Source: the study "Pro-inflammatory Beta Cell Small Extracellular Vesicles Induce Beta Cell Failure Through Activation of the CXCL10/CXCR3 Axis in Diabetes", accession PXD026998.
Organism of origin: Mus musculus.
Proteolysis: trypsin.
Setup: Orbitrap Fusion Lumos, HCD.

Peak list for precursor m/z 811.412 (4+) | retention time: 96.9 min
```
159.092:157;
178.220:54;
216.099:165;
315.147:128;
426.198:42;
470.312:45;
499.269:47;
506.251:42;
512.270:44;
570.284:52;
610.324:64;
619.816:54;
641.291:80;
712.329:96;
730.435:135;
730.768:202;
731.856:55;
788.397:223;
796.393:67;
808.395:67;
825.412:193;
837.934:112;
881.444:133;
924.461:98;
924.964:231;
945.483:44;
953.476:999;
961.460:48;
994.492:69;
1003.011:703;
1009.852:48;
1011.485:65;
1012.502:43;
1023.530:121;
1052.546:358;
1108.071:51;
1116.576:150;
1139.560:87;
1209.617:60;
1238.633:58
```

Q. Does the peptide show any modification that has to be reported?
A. Yes. Modification entry: carbamidomethylation on C24.

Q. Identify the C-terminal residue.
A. The residue is arginine (R).

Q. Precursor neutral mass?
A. (m/z − 1.00728) × 4 = 3241.619 Da.

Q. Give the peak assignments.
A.
470.312,y4
961.460,y8
731.856,y12++
788.397,y13++
837.934,y14++
881.444,y15++
924.964,y16++
953.476,y17++
1003.011,y18++
1052.546,y19++
1116.576,y20++
1209.617,y21++
1009.852,y27+++
216.099,b2
641.291,b6
712.329,b7
825.412,b8
1139.560,b10
1238.633,b11
994.492,y18-NH3++
1108.071,y20-NH3++
808.395,b8-NH3
315.147,internal-WQ
426.198,internal-PEAQ
499.269,internal-QALW
610.324,internal-PEAQAL
159.092,immonium W

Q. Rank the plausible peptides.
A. TNPEAQALWQVVGSSVIMRVDAEC[Carbamidomethyl]MPVVR 0.99

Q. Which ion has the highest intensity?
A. At m/z 953.476 the ion is y17++, which denotes the last 17 residues (GSSVIMRVDAECMPVVR), charge 2+.

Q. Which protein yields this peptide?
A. Galectin-3-binding protein (Lgals3bp, Q07797), residues 178 to 206.